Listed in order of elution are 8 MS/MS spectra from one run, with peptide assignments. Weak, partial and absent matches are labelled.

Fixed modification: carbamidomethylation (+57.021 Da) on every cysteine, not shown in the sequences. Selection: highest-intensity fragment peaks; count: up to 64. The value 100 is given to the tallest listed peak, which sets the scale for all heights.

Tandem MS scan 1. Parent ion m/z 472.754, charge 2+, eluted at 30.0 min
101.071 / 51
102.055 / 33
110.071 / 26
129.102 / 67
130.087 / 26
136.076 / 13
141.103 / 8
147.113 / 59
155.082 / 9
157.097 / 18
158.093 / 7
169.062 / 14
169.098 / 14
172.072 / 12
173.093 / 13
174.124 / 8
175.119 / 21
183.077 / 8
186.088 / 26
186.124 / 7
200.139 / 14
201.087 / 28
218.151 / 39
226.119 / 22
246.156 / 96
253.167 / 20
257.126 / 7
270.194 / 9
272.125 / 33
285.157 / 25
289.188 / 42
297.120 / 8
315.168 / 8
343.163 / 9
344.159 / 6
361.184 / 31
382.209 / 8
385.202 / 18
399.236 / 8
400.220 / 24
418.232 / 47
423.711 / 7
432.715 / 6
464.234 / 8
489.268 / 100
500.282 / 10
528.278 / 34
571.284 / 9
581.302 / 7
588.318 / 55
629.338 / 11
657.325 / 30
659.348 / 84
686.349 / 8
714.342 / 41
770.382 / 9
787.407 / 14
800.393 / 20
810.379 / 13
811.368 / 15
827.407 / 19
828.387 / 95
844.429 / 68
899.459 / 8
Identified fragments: [(175.119, "y1 +R"), (246.156, "y2 +A"), (361.184, "y3 +D"), (659.348, "y6 +ANI"), (787.407, "y7 +Q"), (844.429, "y8 +G"), (157.097, "b2 +VG"), (285.157, "b3 +Q"), (158.093, "y1-NH3"), (344.159, "y3-NH3"), (571.284, "y5-NH3"), (770.382, "y7-NH3"), (385.202, "y7-H2O^2"), (827.407, "y8-NH3"), (129.102, "a2"), (257.126, "int. GQA"), (343.163, "int. NID"), (101.071, "immonium Q")]
Assignment: VGQANIDAR selected as M+1
Probability: 0.99
Also possible: nothing close
Modified residues: none; Calculated mass: 942.4883 Da; Intensity explained: 35%; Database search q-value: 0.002; Organism: Bombyx mori; Order taken from the database: A4-I6

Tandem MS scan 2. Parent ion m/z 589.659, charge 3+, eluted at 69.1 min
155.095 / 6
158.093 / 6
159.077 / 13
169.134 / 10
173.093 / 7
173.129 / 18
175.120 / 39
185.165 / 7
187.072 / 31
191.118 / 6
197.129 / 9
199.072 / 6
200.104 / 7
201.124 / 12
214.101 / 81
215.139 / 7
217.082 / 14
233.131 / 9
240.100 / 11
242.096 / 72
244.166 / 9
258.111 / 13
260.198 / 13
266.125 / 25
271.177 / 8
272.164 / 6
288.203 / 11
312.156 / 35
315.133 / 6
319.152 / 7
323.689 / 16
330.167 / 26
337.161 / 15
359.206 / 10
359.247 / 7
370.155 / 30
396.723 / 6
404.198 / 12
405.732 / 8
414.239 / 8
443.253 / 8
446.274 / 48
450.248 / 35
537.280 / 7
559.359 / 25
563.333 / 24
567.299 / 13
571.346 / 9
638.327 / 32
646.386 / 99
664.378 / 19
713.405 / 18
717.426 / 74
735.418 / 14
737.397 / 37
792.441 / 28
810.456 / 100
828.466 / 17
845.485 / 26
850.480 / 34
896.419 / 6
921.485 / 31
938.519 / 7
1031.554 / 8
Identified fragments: [(175.120, "y1 +R"), (288.203, "y2 +I"), (359.247, "y3 +A"), (446.274, "y4 +S"), (559.359, "y5 +I"), (646.386, "y6 +S"), (717.426, "y7 +A"), (845.485, "y8 +Q"), (1031.554, "y10 +GE"), (266.125, "b2 +HQ"), (337.161, "b3 +A"), (450.248, "b4 +I"), (563.333, "b5 +L"), (664.378, "b6 +T"), (735.418, "b7 +A"), (792.441, "b8 +G"), (396.723, "b8^2"), (921.485, "b9 +E"), (158.093, "y1-NH3"), (271.177, "y2-NH3"), (828.466, "y8-NH3"), (414.239, "y8-H2O^2"), (319.152, "b3-H2O"), (323.689, "b6-H2O^2"), (359.206, "b7-H2O^2"), (159.077, "int. AS"), (173.093, "int. TA"), (173.129, "int. SI-CO"), (187.072, "int. GE"), (197.129, "int. LT-H2O"), (200.104, "int. QA"), (201.124, "int. SI"), (215.139, "int. LT"), (240.100, "int. EQ-H2O"), (258.111, "int. EQ"), (315.133, "int. GEQ")]
Assignment: HQAILTAGEQASISAIR selected as M+1
Probability: 0.99
Also possible: nothing close
Modified residues: none; Calculated mass: 1764.9482 Da; Intensity explained: 54%; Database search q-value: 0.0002; Order taken from the database: H1-Q2

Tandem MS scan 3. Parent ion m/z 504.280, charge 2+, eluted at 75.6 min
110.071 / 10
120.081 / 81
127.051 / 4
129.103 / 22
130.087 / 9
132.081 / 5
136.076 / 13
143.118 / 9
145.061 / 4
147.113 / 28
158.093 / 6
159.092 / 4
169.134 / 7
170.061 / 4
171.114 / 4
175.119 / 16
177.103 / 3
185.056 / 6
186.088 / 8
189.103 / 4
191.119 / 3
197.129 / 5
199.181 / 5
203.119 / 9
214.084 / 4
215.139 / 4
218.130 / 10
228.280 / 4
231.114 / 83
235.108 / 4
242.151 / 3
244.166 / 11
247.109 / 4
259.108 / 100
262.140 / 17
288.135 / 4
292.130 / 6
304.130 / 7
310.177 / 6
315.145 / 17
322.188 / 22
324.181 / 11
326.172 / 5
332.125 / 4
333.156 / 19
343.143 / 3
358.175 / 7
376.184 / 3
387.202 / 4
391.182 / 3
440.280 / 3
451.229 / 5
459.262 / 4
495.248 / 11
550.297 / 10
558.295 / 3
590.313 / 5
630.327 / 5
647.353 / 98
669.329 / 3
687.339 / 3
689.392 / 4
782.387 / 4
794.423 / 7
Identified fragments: [(147.113, "y1 +K"), (262.140, "y2 +D"), (376.184, "y3 +N"), (590.313, "y5 +TI"), (689.392, "y6 +V"), (171.114, "b2 +GL"), (129.103, "y1-H2O"), (130.087, "y1-NH3"), (358.175, "y3-H2O"), (143.118, "a2"), (120.081, "immonium F")]
Assignment: GLFVTINDK selected as M+1
Probability: 0.80
Also possible: nothing close

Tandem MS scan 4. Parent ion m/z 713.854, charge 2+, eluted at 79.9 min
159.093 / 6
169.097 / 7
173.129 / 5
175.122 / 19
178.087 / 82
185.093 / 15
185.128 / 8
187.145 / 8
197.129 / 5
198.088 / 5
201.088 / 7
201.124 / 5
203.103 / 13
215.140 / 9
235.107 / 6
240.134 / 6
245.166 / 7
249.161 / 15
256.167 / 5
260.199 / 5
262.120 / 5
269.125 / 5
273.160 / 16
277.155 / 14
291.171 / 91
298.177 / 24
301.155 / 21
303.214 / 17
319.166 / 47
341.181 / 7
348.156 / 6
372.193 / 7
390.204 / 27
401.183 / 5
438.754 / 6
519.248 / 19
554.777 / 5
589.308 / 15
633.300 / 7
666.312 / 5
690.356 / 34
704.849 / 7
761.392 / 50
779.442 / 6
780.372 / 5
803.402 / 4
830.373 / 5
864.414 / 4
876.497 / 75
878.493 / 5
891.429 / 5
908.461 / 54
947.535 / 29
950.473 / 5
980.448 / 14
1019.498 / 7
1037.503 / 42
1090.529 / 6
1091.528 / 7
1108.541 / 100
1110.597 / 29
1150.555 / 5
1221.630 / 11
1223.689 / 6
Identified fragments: [(303.214, "y2 +RK"), (589.308, "y5 +GND"), (690.356, "y6 +T"), (761.392, "y7 +A"), (908.461, "y8 +F"), (1037.503, "y9 +E"), (1108.541, "y10 +A"), (554.777, "y10^2"), (1221.630, "y11 +L"), (319.166, "b2 +(ac)-YL"), (390.204, "b3 +A"), (519.248, "b4 +E"), (666.312, "b5 +F"), (891.429, "y8-NH3"), (1019.498, "y9-H2O"), (1090.529, "y10-H2O"), (301.155, "b2-H2O"), (372.193, "b3-H2O"), (178.087, "a1"), (291.171, "a2"), (704.849, "precursor-H2O^2"), (185.128, "int. LA"), (201.088, "int. AE"), (348.156, "int. AEF"), (1091.528, "y10-H2O M+1")]
Assignment: (ac)-YLAEFATGNDRK
Probability: 0.70
Also possible: nothing close

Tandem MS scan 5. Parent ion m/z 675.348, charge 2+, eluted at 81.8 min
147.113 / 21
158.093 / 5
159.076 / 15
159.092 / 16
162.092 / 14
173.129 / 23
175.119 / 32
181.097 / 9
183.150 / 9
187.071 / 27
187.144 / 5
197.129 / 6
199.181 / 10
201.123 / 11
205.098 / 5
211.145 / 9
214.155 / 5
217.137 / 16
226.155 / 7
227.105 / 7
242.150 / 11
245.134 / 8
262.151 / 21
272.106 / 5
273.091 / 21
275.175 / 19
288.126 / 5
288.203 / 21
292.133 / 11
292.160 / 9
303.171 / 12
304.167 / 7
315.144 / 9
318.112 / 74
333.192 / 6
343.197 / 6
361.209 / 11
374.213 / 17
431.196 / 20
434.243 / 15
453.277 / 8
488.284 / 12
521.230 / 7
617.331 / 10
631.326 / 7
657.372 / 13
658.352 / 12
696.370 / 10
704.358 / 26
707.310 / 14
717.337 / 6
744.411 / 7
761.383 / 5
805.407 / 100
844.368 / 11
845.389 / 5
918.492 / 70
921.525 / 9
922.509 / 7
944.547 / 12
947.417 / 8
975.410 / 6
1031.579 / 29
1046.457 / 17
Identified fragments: [(175.119, "y1 +R"), (288.203, "y2 +I"), (488.284, "y4 +AE"), (617.331, "y5 +E"), (704.358, "y6 +S"), (805.407, "y7 +T"), (918.492, "y8 +I"), (1031.579, "y9 +L"), (187.071, "b2 +DA"), (318.112, "b3 +M"), (431.196, "b4 +L"), (158.093, "y1-NH3"), (159.076, "a2"), (217.137, "int. ML-CO"), (245.134, "int. ML")]
Assignment: DAMLITSEAEIR selected as M+1
Probability: 0.99
Also possible: nothing close
Modified residues: none; Calculated mass: 1347.6704 Da; Intensity explained: 48%; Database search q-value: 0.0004; Organism: Bombyx mori; Order taken from the database: D1-A2, A9-E10

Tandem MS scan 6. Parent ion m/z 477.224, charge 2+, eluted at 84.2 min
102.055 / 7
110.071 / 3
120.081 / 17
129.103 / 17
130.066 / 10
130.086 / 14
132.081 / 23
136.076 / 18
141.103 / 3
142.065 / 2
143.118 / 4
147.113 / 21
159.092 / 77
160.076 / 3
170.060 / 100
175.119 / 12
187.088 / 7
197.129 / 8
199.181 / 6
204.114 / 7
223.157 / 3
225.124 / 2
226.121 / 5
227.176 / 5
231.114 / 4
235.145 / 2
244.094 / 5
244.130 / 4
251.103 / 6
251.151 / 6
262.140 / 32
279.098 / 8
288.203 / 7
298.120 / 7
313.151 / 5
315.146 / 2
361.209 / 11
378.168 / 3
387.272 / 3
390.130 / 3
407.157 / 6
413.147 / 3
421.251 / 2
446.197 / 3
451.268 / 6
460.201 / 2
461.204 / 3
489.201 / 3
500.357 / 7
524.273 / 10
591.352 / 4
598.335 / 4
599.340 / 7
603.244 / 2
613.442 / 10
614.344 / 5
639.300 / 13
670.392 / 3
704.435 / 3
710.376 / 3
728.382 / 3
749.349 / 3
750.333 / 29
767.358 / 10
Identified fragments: [(147.113, "y1 +K"), (262.140, "y2 +D"), (361.209, "y3 +V"), (524.273, "y4 +Y"), (639.300, "y5 +D"), (767.358, "y6 +Q"), (315.146, "b2 +WQ"), (129.103, "y1-H2O"), (130.086, "y1-NH3"), (244.130, "y2-H2O"), (749.349, "y6-H2O"), (750.333, "y6-NH3"), (298.120, "b2-NH3"), (413.147, "b3-NH3"), (244.094, "int. QD"), (251.103, "int. DY-CO"), (279.098, "int. DY"), (378.168, "int. DYV"), (407.157, "int. QDY"), (136.076, "immonium Y"), (159.092, "immonium W")]
Assignment: WQDYVDK
Probability: 0.99
Also possible: nothing close
Modified residues: none; Calculated mass: 952.4290 Da; Intensity explained: 48%; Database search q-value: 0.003; Organism: Bombyx mori; Peptide ends: one end was not made by the enzyme; Order taken from the database: none

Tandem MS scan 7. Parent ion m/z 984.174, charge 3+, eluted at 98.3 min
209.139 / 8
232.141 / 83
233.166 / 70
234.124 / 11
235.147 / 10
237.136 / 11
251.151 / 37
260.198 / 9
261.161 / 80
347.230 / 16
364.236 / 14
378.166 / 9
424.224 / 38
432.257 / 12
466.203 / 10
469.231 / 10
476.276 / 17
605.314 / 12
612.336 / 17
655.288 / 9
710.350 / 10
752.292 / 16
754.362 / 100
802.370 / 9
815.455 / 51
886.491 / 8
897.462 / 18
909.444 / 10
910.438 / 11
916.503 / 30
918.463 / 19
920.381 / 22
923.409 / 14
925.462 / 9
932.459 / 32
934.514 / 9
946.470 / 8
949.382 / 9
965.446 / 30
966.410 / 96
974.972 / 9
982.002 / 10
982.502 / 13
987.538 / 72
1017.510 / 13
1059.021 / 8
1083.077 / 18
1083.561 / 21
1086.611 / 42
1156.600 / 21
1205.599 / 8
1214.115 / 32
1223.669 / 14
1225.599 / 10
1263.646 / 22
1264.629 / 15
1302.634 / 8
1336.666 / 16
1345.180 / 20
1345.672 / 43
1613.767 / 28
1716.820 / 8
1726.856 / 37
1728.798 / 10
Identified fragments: [(260.198, "y2 +IK"), (347.230, "y3 +S"), (476.276, "y4 +E"), (605.314, "y5 +E"), (815.455, "y7 +PI"), (916.503, "y8 +T"), (987.538, "y9 +A"), (1086.611, "y10 +V"), (1223.669, "y11 +H"), (612.336, "y11^2"), (1083.077, "y21^2"), (1156.600, "y22^2 +F"), (1214.115, "y23^2 +D"), (1263.646, "y24^2 +V"), (1345.180, "y25^2 +Y"), (261.161, "b2 +LF"), (424.224, "b3 +Y"), (1613.767, "b15"), (1726.856, "b16 +L"), (932.459, "b17^2 +H"), (982.002, "b18^2 +V"), (1017.510, "b19^2 +A"), (1345.672, "b25^2"), (1205.599, "y23-NH3^2"), (1059.021, "b20-H2O^2"), (1336.666, "b25-H2O^2"), (233.166, "a2"), (209.139, "int. HV-CO"), (237.136, "int. HV"), (251.151, "int. LH"), (378.166, "int. YVD"), (469.231, "int. PIEE"), (982.502, "b18^2 M+1")]
Assignment: LFYVDFGGSRPTGSELHVATPIEESIK selected as M+1
Probability: 0.99
Also possible: nothing close
Modified residues: none; Calculated mass: 2948.4920 Da; Intensity explained: 58%; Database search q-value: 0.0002; Order taken from the database: L1-F2, G7-E15, P21-I22, I26-K27

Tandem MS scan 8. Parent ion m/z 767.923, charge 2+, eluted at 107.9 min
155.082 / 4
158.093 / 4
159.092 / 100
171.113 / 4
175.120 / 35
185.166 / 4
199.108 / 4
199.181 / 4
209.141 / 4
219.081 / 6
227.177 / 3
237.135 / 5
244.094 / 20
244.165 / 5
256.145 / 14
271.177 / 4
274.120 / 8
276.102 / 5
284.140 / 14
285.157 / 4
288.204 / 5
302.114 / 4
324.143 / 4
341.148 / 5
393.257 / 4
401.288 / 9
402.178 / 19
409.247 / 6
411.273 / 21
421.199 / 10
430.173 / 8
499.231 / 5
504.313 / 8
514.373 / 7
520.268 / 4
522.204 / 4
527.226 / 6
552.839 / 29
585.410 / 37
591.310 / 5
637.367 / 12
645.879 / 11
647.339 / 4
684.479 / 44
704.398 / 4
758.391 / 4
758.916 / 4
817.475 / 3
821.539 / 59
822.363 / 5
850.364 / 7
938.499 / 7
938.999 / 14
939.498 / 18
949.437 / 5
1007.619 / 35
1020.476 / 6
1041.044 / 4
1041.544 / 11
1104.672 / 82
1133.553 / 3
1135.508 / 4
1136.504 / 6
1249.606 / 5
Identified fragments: [(175.120, "y1 +R"), (288.204, "y2 +I"), (401.288, "y3 +L"), (514.373, "y4 +I"), (585.410, "y5 +A"), (684.479, "y6 +V"), (821.539, "y7 +H"), (411.273, "y7^2"), (1007.619, "y8 +W"), (504.313, "y8^2"), (1104.672, "y9 +P"), (552.839, "y9^2"), (645.879, "y10^2 +W"), (244.094, "b3 +AGD"), (430.173, "b4 +W"), (527.226, "b5 +P"), (850.364, "b7 +WH"), (949.437, "b8 +V"), (1020.476, "b9 +A"), (1133.553, "b10 +I"), (158.093, "y1-NH3"), (271.177, "y2-NH3"), (637.367, "y10-NH3^2"), (402.178, "a4"), (499.231, "a5"), (758.916, "precursor-NH3^2"), (171.113, "int. VA"), (199.181, "int. IL-CO"), (209.141, "int. HV-CO"), (227.177, "int. IL"), (237.135, "int. HV"), (256.145, "int. WP-CO"), (274.120, "int. DW-CO"), (284.140, "int. WP"), (302.114, "int. DW"), (421.199, "int. PWH"), (520.268, "int. PWHV"), (159.092, "immonium W")]
Assignment: AGDWPWHVAILIR selected as M+1
Probability: 0.99
Also possible: nothing close
Modified residues: none; Calculated mass: 1532.8252 Da; Intensity explained: 82%; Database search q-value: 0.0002; Organism: Bombyx mori; Order taken from the database: A1-D3

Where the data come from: The sample was taken from Bombyx mori. Recorded for this sample: material: whole animal; time: pupa, day 3 post-pupation; stage: pupa. Proteolysis was carried out with trypsin. The measurements used Orbitrap Exploris 480 as the mass spectrometer and HCD for fragmentation.